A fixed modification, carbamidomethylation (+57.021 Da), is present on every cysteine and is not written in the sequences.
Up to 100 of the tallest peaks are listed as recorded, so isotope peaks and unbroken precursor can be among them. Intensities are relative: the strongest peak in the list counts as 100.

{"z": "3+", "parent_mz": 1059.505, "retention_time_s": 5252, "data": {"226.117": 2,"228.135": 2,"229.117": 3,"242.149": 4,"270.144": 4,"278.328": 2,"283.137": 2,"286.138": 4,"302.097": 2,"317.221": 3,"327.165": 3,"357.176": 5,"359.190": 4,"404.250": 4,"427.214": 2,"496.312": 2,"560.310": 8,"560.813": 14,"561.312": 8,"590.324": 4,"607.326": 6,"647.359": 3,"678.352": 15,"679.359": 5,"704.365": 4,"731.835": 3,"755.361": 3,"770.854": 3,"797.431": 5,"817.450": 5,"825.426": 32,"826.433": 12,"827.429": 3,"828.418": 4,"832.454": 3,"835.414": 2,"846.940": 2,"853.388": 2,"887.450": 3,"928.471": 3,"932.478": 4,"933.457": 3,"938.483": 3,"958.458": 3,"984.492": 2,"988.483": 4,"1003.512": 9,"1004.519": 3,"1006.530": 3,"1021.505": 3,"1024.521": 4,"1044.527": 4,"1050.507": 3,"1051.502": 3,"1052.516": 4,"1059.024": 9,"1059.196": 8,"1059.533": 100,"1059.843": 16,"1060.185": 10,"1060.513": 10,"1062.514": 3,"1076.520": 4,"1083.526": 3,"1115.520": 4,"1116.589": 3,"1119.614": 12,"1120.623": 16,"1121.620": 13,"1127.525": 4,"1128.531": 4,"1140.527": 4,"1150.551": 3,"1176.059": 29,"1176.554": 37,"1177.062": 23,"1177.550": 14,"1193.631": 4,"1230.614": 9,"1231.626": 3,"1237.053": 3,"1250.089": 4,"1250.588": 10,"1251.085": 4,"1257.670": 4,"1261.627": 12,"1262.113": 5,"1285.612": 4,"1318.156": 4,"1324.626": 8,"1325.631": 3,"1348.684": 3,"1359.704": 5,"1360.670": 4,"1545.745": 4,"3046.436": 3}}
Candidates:
* DGLLAHAFPPGPGIQGDAHFDDDELWSLGK as its M+1 isotope, fairly high
Modified residues: none
Monoisotopic mass: 3174.5047 Da
Explained intensity: 32%
Bonds covered: 14 of 29
From protein: Matrix metalloproteinase-9 (MMP9, P14780)
Residues: 185-214
Precursor neutral mass: 3175.493 Da (M+1 peak)
Ions assigned:
286.138,b3
317.221,y3
404.250,y4
590.324,y5
607.326,b6
678.352,b7
679.359,b7 iso1
797.431,a8
825.426,b8
826.433,b8 iso1
827.429,b8 iso2
832.454,y7
1050.507,y19^2
1062.514,y9
1127.525,y21^2
1176.059,y22^2
1176.554,y22^2 iso1
1177.062,y22^2 iso2
1230.614,b13
1231.626,b13 iso1
1237.053,b24^2
1324.626,y11
1325.631,y11 iso1

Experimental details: Species sampled: Homo sapiens. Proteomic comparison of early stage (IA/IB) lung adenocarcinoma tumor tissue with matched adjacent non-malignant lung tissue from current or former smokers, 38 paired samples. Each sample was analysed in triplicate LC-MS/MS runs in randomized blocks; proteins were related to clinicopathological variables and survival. Protease used: trypsin. Fragmentation technique: HCD.